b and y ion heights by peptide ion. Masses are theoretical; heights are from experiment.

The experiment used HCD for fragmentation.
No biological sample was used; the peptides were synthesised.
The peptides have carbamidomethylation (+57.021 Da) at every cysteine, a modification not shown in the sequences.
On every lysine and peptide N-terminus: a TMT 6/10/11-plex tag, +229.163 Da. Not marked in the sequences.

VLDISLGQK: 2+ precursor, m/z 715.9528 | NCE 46
```
329.239,54 = b1
376.276,27 = y1
442.323,19 = b2
504.334,9 = y2
557.350,100 = b3
561.356,25 = y3
670.434,13 = b4
674.440,9 = y4
757.466,15 = b5
761.472,11 = y5
870.550,2 = b6
874.556,6 = y6
927.571,2 = b7
989.583,2 = y7
1102.667,2 = y8
```

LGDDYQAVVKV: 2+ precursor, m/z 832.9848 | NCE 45
```
343.254,37 = b1
400.276,16 = b2
475.344,43 = y2
515.303,55 = b3
574.413,23 = y3
630.330,100 = b4
673.481,7 = y4
744.518,6 = y5
793.393,21 = b5
921.452,41 = b6
992.489,28 = b7
1035.640,2 = y7
1091.557,9 = b8
1190.625,3 = b9
```

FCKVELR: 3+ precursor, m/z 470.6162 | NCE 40
```
175.119,100 = y1
288.203,60 = y2
377.239,15 = b1
417.246,9 = y3
437.290,5 = y5^2
447.767,56 = b3^2
497.301,29 = b4^2
516.314,11 = y4
517.305,19 = y6^2
537.269,10 = b2
561.823,62 = b5^2
873.572,1 = y5
1033.603,3 = y6
```

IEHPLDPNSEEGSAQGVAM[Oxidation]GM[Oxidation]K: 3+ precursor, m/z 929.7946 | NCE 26
```
343.254,3 = b1
364.188,8 = y4^2
376.276,21 = y1
399.706,13 = y5^2
449.240,3 = y6^2
467.763,34 = b6^2
472.297,11 = b2
477.751,11 = y7^2
523.311,5 = y2
541.780,16 = y8^2
573.311,13 = b8^2
577.299,11 = y9^2
580.333,47 = y3
609.356,61 = b3
616.827,13 = b9^2
649.326,5 = y11^2
681.349,32 = b10^2
713.847,3 = y12^2
727.368,34 = y4
745.870,47 = b11^2
774.381,29 = b12^2
798.405,84 = y5
817.897,39 = b13^2
819.493,24 = b5
821.884,3 = y14^2
853.415,45 = b14^2
897.474,21 = y6
917.444,74 = b15^2
927.432,26 = y16^2
934.520,100 = b6
945.955,68 = b16^2
954.495,63 = y7
984.946,5 = y17^2
995.489,55 = b17^2
1031.008,34 = b18^2
1082.554,26 = y8
1090.014,11 = y19^2
1104.526,13 = b19^2
1145.615,8 = b8
1153.591,13 = y9
1206.554,3 = b21^2
1232.647,3 = b9
1297.644,16 = y11
1361.690,8 = b10
1426.687,5 = y12
1490.732,8 = b11
1547.754,3 = b12
1634.786,3 = b13
1705.823,3 = b14
```

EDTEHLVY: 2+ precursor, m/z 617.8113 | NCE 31
```
182.081,1 = y1
281.150,2 = y2
421.198,100 = b5^2
474.240,4 = b2
477.740,23 = b6^2
527.274,5 = b7^2
575.287,3 = b3
704.330,52 = b4
841.389,19 = b5
954.473,2 = b6
```

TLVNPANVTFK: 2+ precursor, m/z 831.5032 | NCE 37
```
331.218,71 = b1
376.276,47 = y1
444.302,100 = b2
503.300,2 = y7^2
523.344,41 = y2
543.370,78 = b3
624.392,57 = y3
657.413,97 = b4
723.460,19 = y4
754.466,7 = b5
825.503,13 = b6
837.503,26 = y5
908.540,11 = y6
939.546,24 = b7
1005.593,77 = y7
1038.615,15 = b8
1119.636,31 = y8
1139.662,6 = b9
1218.704,12 = y9
1286.731,2 = b10
1331.788,6 = y10
```